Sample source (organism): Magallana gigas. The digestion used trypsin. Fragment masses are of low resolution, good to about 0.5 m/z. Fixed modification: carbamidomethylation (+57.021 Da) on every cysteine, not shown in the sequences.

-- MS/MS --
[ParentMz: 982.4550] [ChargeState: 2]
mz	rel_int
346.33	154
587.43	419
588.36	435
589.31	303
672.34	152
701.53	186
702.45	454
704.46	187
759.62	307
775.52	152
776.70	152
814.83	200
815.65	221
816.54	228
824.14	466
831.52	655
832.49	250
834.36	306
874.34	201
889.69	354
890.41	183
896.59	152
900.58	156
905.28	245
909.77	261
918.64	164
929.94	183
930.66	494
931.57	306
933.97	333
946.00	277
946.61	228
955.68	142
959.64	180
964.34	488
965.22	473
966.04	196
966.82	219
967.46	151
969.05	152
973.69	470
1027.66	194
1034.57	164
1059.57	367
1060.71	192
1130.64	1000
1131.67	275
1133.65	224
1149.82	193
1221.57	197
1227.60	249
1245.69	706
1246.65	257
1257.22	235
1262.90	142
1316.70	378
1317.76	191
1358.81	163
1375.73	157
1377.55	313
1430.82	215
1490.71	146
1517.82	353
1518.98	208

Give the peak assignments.
346.33 y3; 587.43 y5; 702.45 y6; 831.52 y7; 930.66 y8; 1059.57 y9; 1130.64 y10; 1245.69 y11; 1316.70 y12; 1430.82 y13; 1517.82 y14; 759.62 y14++; 824.14 y15++; 889.69 y16++; 834.36 b7; 905.28 b8; 1034.57 b9; 1377.55 b12; 1490.71 b13; 973.69 precursor-H2O++; 832.49 y7 isotope; 931.57 y8 isotope; 1060.71 y9 isotope; 1131.67 y10 isotope; 1246.65 y11 isotope; 1317.76 y12 isotope; 1518.98 y14 isotope

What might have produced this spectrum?
WMESNADAEVEDLKAQK
Chance of being right: 0.99

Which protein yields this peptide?
Endoplasmic reticulum chaperone BIP (GRP78, Q75W49), residues 609 to 625 (other genes whose proteins hold it: 3).